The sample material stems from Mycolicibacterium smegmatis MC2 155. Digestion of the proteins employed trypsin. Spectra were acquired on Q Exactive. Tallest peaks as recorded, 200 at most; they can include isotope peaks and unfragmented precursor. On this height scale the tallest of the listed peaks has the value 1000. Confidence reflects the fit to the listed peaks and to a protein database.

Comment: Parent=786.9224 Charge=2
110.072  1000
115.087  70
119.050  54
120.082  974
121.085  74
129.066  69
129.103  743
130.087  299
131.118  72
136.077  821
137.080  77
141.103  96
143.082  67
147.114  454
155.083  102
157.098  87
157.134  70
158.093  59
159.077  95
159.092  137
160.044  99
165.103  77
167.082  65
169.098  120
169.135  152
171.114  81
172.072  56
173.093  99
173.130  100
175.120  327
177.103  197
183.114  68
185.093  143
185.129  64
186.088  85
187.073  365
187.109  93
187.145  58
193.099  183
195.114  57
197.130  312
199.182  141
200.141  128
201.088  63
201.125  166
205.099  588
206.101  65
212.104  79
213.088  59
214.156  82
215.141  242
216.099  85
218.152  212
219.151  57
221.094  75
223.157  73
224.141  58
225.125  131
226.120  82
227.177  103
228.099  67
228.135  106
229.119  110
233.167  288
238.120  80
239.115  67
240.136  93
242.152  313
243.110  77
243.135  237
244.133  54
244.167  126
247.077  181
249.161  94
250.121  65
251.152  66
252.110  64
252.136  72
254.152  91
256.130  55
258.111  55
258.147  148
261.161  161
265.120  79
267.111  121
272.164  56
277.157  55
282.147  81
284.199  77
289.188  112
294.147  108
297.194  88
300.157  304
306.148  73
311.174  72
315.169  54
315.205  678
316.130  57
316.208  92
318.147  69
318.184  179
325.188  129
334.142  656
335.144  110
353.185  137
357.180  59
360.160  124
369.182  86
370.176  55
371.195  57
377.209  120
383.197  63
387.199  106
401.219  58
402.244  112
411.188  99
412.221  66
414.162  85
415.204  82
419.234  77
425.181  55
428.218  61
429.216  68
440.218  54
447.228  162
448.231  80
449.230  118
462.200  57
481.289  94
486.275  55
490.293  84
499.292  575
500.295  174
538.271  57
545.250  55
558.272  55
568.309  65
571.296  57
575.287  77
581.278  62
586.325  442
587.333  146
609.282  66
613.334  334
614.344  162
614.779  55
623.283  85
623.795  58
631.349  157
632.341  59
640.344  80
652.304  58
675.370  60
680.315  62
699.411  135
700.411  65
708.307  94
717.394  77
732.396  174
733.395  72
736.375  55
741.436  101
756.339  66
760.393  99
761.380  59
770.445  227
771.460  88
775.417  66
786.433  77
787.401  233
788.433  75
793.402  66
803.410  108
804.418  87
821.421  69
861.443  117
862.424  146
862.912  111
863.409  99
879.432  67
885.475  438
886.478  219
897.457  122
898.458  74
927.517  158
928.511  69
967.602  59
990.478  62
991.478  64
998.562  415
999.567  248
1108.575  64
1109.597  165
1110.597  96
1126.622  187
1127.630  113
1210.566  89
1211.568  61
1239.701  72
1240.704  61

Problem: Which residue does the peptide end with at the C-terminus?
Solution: Lysine (K).

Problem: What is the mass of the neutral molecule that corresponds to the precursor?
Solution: 1571.830 Da [(m/z − 1.00728) × 2].

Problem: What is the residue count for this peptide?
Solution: 15 amino acid residues.

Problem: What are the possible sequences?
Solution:
#1 FGELQLDALSPSPAK	99%

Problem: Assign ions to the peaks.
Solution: y1 147.114 | y2 218.152 | y3 315.205 | y5 499.292 | y6 586.325 | y7 699.411 | y8 770.445 | y9 885.475 | y10 998.562 | y11 1126.622 | y12 1239.701 | b2 205.099 | b3 334.142 | b4 447.228 | b5 575.287 | y1-H2O 129.103 | y1-NH3 130.087 | y2-H2O 200.141 | y2-NH3 201.125 | y3-H2O 297.194 | y6-H2O 568.309 | y11-NH3 1109.597 | b3-H2O 316.130 | b4-H2O 429.216 | a2 177.103 | a3 306.148 | a4 419.234 | internal SPA-H2O 238.120 | internal ALS-H2O 254.152 | internal SPA 256.130 | internal ALS 272.164 | internal PSP 282.147 | internal GEL 300.157 | internal PSPA 353.185 | internal QLD 357.180 | internal SPSP 369.182 | internal ELQ 371.195 | internal GELQ 428.218 | immonium F 120.082 | immonium F iso1 121.085 | b2 iso1 206.101 | y3 iso1 316.208 | b3 iso1 335.144 | b4 iso1 448.231 | y5 iso1 500.295 | y6 iso1 587.333 | y7 iso1 700.411 | y9 iso1 886.478 | y10 iso1 999.567 | y11-NH3 iso1 1110.597 | y11 iso1 1127.630 | y12 iso1 1240.704